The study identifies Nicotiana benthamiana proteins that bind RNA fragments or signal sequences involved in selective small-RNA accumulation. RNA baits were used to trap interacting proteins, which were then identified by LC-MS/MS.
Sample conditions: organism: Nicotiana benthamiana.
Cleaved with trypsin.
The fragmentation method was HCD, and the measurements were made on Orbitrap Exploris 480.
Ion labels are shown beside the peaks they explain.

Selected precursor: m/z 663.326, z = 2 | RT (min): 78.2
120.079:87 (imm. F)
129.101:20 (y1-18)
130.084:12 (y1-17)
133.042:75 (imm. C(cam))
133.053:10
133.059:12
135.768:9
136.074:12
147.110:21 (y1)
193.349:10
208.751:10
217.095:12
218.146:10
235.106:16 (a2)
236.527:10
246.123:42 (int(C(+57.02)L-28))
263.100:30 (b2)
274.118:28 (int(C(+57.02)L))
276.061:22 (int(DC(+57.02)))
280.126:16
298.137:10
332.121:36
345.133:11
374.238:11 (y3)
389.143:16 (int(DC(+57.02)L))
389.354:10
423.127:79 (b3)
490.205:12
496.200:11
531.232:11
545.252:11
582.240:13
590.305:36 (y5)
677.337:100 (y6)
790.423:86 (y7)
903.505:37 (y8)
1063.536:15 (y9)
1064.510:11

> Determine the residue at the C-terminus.
K = lysine.

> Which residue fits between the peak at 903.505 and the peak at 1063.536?
Gap of 160.031 observed, consistent with residue mass 160.031 for cysteine (C) with carbamidomethylation.

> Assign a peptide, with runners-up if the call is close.
1. FDC(+57.02)LLSSEQVK [confident]

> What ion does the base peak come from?
It is y6 at m/z 677.337: the last 6 residues (SSEQVK), charge 1+.

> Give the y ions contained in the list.
y1, y3, y5, y6, y7, y8 and y9.

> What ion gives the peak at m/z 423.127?
The ion observed at m/z 423.127 is b3. It represents the first 3 residues (FDC), charge 1+.